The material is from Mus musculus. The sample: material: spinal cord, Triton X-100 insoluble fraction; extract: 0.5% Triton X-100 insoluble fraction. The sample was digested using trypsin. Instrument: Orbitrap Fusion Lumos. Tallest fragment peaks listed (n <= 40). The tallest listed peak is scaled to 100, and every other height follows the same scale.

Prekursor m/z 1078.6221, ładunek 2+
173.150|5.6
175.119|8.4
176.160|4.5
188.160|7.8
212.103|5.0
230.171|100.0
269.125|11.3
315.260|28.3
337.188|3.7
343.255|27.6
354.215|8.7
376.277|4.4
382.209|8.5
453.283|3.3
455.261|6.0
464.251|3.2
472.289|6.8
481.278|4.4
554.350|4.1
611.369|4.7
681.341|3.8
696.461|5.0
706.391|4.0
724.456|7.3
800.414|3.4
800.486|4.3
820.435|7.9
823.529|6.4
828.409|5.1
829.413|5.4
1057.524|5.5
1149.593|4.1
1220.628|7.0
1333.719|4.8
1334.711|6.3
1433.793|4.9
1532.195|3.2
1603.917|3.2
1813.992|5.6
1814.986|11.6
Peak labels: 175.119 [y1 +R] | 472.289 [y4 +PLS] | 706.391 [y6 +YA] | 820.435 [y7 +N] | 1149.593 [y10 +SLE] | 1220.628 [y11 +A] | 1333.719 [y12 +I] | 1813.992 [y17] | 343.255 [b1 +(+229.16)-L] | 554.350 [b3 +PN] | 611.369 [b4 +G] | 724.456 [b5 +L] | 823.529 [b6 +V] | 455.261 [y4-17] | 315.260 [a1] | 696.461 [a5] | 269.125 [PNG internal] | 382.209 [PNGL internal] | 481.278 [PNGLV internal] | 230.171 [cleaved tag] | 1334.711 [y12 isotope] | 1814.986 [y17 isotope]
Assignment: (+229.16)-LPNGLVIASLENYAPLSR
Estimated probability: 0.99
Monoisotopic mass: 2155.2204 Da
Mass error: +4.3 ppm
Bond coverage: 11 of 17
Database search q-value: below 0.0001
Source protein: Cytochrome b-c1 complex subunit 2, mitochondrial (Uqcrc2, Q9DB77)
Location: 43-60
Observed mass: 2155.230 Da
Residues the ladder does not order: P2-N3, S9-E11, Y13-A14, P15-S17